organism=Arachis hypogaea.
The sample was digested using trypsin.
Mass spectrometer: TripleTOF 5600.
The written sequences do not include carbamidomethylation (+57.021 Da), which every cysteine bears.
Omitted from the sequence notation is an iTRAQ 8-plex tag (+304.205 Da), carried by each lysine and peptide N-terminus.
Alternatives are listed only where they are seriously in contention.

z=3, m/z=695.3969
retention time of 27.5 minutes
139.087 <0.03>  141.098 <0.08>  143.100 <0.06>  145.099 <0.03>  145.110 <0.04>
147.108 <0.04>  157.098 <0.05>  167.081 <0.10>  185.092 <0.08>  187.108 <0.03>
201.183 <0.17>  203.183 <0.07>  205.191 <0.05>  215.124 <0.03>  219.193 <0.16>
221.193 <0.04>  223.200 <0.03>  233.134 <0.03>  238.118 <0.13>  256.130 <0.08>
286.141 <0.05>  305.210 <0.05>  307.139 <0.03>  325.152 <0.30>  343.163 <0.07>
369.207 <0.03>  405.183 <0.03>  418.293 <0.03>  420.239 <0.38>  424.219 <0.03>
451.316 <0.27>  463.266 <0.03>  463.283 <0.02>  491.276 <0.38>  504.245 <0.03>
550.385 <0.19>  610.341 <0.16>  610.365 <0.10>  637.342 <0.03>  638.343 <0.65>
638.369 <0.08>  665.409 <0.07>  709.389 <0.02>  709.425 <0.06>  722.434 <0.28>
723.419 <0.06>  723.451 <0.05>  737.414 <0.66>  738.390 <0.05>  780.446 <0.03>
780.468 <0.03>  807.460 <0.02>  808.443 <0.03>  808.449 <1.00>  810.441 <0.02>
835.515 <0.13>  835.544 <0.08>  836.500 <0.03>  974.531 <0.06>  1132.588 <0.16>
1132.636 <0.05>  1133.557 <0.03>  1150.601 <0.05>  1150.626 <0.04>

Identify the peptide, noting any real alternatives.
1) DAFVAPSASVIGDVK - confident, 99%

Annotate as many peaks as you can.
internal-PS-28 = 157.098, internal-PS-18 = 167.081, internal-PS = 185.092, internal-SV = 187.108, internal-APS-18 = 238.118, internal-APS = 256.130, internal-IGD = 286.141, whole tag = 305.210, internal-PSAS = 343.163, b1 = 420.239, y1 = 451.316, a2 = 463.283, b2 = 491.276, y2 = 550.385, b3 = 638.343, y3 = 665.409, y4 = 722.434, b4 = 737.414, b5 = 808.449, y5 = 835.515, b7-18 = 974.531, b9-18 = 1132.588, b9 = 1150.601

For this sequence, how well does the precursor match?
The expected m/z is 695.3998, making the error -4.1 ppm.

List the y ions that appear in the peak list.
y1, y2, y3, y4 and y5.

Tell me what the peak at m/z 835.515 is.
The signal at m/z 835.515 is annotated y5: the last 5 residues (IGDVK), charge 1+.

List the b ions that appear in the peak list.
b1, b2, b3, b4, b5 and b9.